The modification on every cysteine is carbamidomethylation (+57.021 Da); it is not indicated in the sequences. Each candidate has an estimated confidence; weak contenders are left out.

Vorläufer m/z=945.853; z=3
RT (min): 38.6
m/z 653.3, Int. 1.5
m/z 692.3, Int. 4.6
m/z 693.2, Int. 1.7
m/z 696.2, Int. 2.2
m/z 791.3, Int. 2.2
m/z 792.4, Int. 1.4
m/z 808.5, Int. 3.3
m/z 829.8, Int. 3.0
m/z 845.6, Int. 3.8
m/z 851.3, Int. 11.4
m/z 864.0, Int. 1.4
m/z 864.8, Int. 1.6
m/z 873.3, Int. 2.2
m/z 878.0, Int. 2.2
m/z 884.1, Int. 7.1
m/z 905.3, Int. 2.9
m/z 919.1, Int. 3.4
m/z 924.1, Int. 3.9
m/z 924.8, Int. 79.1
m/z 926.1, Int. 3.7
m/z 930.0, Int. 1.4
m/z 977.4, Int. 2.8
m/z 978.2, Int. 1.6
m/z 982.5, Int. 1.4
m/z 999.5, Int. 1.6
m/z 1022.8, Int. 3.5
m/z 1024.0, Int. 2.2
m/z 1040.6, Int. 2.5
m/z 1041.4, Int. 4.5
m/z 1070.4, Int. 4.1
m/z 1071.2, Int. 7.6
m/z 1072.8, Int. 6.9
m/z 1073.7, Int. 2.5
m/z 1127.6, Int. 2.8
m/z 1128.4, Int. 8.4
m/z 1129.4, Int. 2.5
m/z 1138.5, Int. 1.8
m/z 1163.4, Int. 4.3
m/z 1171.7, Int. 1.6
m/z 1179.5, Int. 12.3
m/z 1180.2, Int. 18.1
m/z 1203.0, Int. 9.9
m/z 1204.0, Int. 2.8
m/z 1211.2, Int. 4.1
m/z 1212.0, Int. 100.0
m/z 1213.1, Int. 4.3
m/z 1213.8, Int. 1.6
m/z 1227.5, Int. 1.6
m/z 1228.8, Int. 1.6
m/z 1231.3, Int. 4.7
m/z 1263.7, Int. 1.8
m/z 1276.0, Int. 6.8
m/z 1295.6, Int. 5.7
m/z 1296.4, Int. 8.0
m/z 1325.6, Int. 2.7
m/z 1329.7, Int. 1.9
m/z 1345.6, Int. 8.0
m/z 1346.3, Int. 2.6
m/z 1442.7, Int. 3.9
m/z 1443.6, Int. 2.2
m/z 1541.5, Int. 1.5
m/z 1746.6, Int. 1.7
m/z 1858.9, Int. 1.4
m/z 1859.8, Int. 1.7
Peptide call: SVVKPANPAILGM[+15.9949]VNTVSHLVTSEEVK, probability 99%
Modifications: oxidation on M13 | Chemical formula: C124H211N33O40S | Matched intensity: 43% | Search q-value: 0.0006 | Protein's organism: Trichococcus patagoniensis | Precursor neutral mass: 2834.537 Da | Residues the ladder does not order: S1-V3, P5-A6, P8-I10, G12-V14, N15-V17, H19-L20, T22-E24, V26-K27
Marked peaks:
692.3 → y6
693.2 → y6 M+1
696.2 → b7
791.3 → y7
792.4 → y7 M+1
851.3 → y24+++
873.3 → y16++
1041.4 → y9
1070.4 → y20++
1127.6 → y21++
1128.4 → y10
1129.4 → y10 M+1
1203.0 → y23-NH3++ or y23-H2O++
1212.0 → y23++
1231.3 → b24++
1295.6 → b25++
1442.7 → y13
1443.6 → y13 M+1
1858.9 → y17
1859.8 → y17 M+1

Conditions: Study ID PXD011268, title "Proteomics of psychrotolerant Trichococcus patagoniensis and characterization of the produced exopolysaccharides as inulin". The specimen is from Trichococcus patagoniensis. Conditions of this sample: strain: DSM 18806T; material: cells; treatment: growth at 0 °C; extract: French press lysate, in-gel tryptic digest; fraction: gel slice d. Peptides were generated by digestion with trypsin. The instrument was LTQ Orbitrap, and the fragmentation method was CID. Fragment tolerance: 0.5 m/z.